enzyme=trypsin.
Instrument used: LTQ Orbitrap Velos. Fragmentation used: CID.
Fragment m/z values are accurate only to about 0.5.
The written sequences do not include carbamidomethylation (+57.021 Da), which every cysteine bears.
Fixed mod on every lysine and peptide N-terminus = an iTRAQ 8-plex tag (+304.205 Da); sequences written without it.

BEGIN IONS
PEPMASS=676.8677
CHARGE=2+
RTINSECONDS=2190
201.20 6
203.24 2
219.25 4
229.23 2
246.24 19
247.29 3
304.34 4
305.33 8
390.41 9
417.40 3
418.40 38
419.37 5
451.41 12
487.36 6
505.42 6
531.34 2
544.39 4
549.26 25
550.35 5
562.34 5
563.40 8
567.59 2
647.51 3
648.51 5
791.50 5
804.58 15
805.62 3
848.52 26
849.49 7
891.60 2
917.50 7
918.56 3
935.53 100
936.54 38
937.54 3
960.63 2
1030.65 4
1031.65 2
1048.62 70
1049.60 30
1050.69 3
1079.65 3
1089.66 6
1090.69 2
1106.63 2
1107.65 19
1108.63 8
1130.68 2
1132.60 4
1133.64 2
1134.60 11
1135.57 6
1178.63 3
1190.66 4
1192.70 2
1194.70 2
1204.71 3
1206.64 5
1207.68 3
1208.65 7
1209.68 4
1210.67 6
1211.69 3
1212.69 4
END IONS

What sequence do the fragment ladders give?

The precursor's neutral mass is 1351.721 Da, given m/z 676.8677 and charge 2+.

y series, C-terminal end first, starting from the mass of water plus a proton (19.018):
y2 246.24: +227.22 = possibly A + R, or L/I + N, or Q + V
y? 549.26: +303.02 = possibly F + R, or M(+15.99) + R
y? 791.50: +242.24 = possibly E + L/I, or N + Q
y? 848.52: +57.02 = G
y? 935.53: +87.01 = S
Gap between the last y ion and the whole peptide (MH+): 417.20 = L/I with the terminal +304.21

b ions in order from the N-terminus, measured from a proton (1.007):
b1 418.40: +417.39 = L/I with the terminal +304.21
b2 505.42: +87.02 = S
b3 562.34: +56.92 = G
b5 804.58: +242.24 = possibly E + L/I, or N + Q
b6 891.60: +87.02 = S
b8 1107.65: +216.05 = possibly D + T, or E + S
b9 1178.63: +70.98 = A
Spacing between the final b ion and MH+ minus water: 156.09 = R

These steps get as far as LSG<gap 242.24>S<gap 216.05>AR, leaving the gaps open. L stands for leucine or isoleucine, which have the same mass.

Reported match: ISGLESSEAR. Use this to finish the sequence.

Gap 242.24 -> LE (242.127)
Gap 216.05 -> SE (216.075)
Whole peptide: calculated 1351.725 Da, measured 1351.721.

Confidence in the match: 99%
Peak identities: y9 at 935.53, y9 iso1 at 936.54, b1 at 418.40, y8 at 848.52, y5 at 549.26, y2 at 246.24, b8 at 1107.65, b5 at 804.58, a1 at 390.41, b8 iso1 at 1108.63, y8 iso1 at 849.49, y9-H2O at 917.50, b8-H2O at 1089.66, b2 at 505.42, b2-H2O at 487.36, y5 iso1 at 550.35, b3 at 562.34, b1 iso1 at 419.37, y7 at 791.50, b3-H2O at 544.39, b5 iso1 at 805.62, b9 at 1178.63, a4 at 647.51, a8 at 1079.65, y2-NH3 at 229.23, b7-H2O at 960.63, y5-H2O at 531.34, b8-H2O iso1 at 1090.69, b6 at 891.60